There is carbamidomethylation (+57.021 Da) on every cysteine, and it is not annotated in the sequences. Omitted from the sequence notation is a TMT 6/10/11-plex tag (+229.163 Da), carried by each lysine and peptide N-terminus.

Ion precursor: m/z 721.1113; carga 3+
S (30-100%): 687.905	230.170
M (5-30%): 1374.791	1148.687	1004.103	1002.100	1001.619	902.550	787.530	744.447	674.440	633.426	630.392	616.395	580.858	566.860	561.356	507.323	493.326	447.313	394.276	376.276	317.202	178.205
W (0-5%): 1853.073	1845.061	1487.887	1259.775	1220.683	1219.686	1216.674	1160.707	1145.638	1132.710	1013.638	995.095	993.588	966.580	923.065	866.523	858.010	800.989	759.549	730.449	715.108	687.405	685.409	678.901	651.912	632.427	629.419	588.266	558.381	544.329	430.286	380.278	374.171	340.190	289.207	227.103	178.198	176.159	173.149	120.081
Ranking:
#1 SLKPEFVDIINAK, probability 99%
Mods: only the fixed ones
Formula: C92[13C]12H172N19[15N]3O26
Error: -0.3 ppm
Bonds covered: 11 of 12
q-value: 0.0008
Species: Mus musculus
Neutral mass: 2160.312 Da
Specificity: one end was not made by the enzyme
Ion assignments: 687.905 is b8++, 230.170 is tag ion, 561.356 is y3, 1374.791 is b8, 674.440 is y4, 507.323 is b5++, 376.276 is y1, 580.858 is b6++, 447.313 is y2, 902.550 is y6, 744.447 is b9++, 394.276 is b3++, 630.392 is b7++, 1148.687 is y8, 1001.619 is y7, 317.202 is b1, 430.286 is b2, 858.010 is b11++, 1160.707 is b6, 800.989 is b10++, 588.266 is internal PEFVD, 1013.638 is b5, 759.549 is a3, 120.081 is F immonium, 544.329 is y3-NH3, 866.523 is y11++, 1487.887 is b9, 289.207 is a1, 715.108 is precursor-H2O+++, 678.901 is b8-H2O++, 227.103 is internal PE, 374.171 is internal PEF, 1259.775 is b7, 923.065 is y12++, 1132.710 is a6

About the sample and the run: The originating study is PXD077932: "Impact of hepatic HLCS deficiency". The sample was taken from Mus musculus. Experimental condition: run type: fraction series; material: liver; genotype: Hlcs floxed; time: 24 h fasted; tmt mix: eGFP-injected control and iCre-injected Hlcs liver knockout; fraction: 12. Enzyme used for proteolysis: trypsin. Instrument: Orbitrap Fusion Lumos, HCD.